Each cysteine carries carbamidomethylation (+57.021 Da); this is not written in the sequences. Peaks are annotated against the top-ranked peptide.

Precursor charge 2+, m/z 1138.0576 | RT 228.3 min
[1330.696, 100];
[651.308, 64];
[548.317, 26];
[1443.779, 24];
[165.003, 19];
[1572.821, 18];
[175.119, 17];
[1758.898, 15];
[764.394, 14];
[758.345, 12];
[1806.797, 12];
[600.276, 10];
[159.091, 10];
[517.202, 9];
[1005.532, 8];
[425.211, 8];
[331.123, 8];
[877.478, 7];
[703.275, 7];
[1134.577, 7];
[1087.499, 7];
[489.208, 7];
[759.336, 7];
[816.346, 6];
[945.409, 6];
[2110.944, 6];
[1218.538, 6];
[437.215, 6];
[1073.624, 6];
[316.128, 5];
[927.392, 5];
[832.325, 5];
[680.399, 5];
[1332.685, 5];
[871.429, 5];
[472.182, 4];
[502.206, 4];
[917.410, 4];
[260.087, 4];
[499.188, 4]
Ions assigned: 175.119 y1 +R, 425.211 y3 +SY, 651.308 y5 +PE, 764.394 y6 +L, 877.478 y7 +L, 1005.532 y8 +Q, 1134.577 y9 +E, 1330.696 y11 +PV, 1443.779 y12 +L, 1572.821 y13 +E, 1758.898 y14 +W, 260.087 b3 +GSD, 331.123 b4 +A, 517.202 b5 +W, 703.275 b6 +W, 832.325 b7 +E, 945.409 b8 +L, 499.188 b5-18, 927.392 b8-18, 489.208 a5, 917.410 a8, 316.128 int. WE, 502.206 int. WWE, 680.399 int. PVEQLL, 159.091 immonium W
Candidate: GSDAWWELPVEQLLPESYR (prob. 0.99)
PTMs: none
Molecular formula: C105H151N25O32
Cleavages seen: 13 of 18
Measured neutral mass: 2274.101 Da
Order not fixed by the main ion series: G1-D3, P9-V10, P15-E16, S17-Y18

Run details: Digest: trypsin. The mass spectrometer used was Q Exactive, with HCD as the fragmentation method.